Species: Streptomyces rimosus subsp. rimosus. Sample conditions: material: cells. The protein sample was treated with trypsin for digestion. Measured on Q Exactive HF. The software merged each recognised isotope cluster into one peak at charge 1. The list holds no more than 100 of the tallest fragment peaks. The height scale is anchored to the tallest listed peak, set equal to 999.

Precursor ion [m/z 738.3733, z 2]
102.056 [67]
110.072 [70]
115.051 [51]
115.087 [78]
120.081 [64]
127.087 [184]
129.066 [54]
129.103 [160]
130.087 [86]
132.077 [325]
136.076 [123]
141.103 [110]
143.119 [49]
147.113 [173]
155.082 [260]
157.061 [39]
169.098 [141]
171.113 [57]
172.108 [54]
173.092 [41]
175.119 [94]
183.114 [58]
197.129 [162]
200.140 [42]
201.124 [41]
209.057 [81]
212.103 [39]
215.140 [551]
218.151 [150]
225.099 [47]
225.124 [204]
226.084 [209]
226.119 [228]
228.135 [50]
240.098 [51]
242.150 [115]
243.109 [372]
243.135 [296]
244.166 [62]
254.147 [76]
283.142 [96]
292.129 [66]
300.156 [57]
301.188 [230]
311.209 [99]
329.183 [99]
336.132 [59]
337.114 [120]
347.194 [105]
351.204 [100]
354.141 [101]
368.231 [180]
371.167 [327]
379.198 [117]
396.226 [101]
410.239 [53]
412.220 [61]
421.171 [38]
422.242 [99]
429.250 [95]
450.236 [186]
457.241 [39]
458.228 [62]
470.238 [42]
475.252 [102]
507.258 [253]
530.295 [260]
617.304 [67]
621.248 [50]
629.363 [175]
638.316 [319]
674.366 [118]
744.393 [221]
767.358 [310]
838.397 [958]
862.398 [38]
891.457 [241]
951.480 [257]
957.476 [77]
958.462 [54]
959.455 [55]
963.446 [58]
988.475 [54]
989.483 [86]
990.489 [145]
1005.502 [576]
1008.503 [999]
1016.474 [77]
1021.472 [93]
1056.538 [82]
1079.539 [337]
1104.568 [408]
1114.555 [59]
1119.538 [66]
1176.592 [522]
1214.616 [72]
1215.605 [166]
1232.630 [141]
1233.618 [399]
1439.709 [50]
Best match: ELGPAGLAEYQEAK
Probability: 99%
Formula: C65H102N16O23
Theoretical neutral mass: 1474.7304 Da
Matched intensity: 56%
Bond coverage: 12 of 13
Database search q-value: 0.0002
Protein match: Betaine aldehyde dehydrogenase (gbsA1, A0ABY3YVS5)
Protein's organism: Streptomyces rimosus
Observed mass: 1474.732 Da
Explained peaks:
102.056  a1
127.087  int GP-CO
129.066  int AG
129.103  y1-H2O
130.087  y1-NH3
136.076  imm(Y)
141.103  int PA-CO
143.119  int LG-CO
147.113  y1
155.082  int GP
169.098  int PA
171.113  int LG
200.140  y2-H2O
201.124  y2-NH3
215.140  a2
218.151  y2
225.124  b2-H2O
226.119  int GPA
242.150  int AGL
243.135  b2
283.142  int GPAG
292.129  int YQ
300.156  b3
329.183  y3-H2O
347.194  y3
379.198  b4-H2O
410.239  int PAGLA
421.171  int EYQ
450.236  b5-H2O
457.241  y4-H2O
458.228  y4-NH3
475.252  y4
507.258  b6-H2O
638.316  y5
767.358  y6
838.397  y7
951.480  y8
990.489  y9-H2O
1008.503  y9
1079.539  y10
1176.592  y11
1215.605  y12-H2O
1233.618  y12